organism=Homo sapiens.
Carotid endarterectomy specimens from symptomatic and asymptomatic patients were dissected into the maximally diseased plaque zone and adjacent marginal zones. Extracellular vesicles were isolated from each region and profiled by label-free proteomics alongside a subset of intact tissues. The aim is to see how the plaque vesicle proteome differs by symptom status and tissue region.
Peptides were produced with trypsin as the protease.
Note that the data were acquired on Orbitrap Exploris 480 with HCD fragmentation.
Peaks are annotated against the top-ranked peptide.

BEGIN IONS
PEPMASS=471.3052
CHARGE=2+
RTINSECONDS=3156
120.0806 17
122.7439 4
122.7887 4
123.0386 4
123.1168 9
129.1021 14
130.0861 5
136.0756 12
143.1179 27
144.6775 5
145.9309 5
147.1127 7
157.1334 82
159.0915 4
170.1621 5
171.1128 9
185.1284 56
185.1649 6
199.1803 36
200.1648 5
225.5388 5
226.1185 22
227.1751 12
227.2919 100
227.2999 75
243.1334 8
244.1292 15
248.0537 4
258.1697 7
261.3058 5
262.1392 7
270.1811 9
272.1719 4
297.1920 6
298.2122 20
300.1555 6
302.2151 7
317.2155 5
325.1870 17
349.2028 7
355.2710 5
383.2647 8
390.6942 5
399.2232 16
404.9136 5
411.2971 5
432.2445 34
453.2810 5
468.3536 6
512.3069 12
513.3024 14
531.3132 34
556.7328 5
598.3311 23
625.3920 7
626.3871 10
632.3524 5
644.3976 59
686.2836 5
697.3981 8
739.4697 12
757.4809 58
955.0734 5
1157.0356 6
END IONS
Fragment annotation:
| m/z | ion |
|---|---|
| 147.1127 | y1 +K |
| 317.2155 | y3 +VA |
| 432.2445 | y4 +D |
| 531.3132 | y5 +V |
| 644.3976 | y6 +I |
| 227.1751 | b2 +LI |
| 298.2122 | b3 +A |
| 411.2971 | b4 +I |
| 625.3920 | b6 +VD |
| 129.1021 | y1-18 |
| 130.0861 | y1-17 |
| 513.3024 | y5-18 |
| 626.3871 | y6-18 |
| 199.1803 | a2 |
| 399.2232 | internal AIVD |
Rank 1: LIAIVDVAK (45%) / LIIAVDVAK (30%)
Neutral mass: 940.596 Da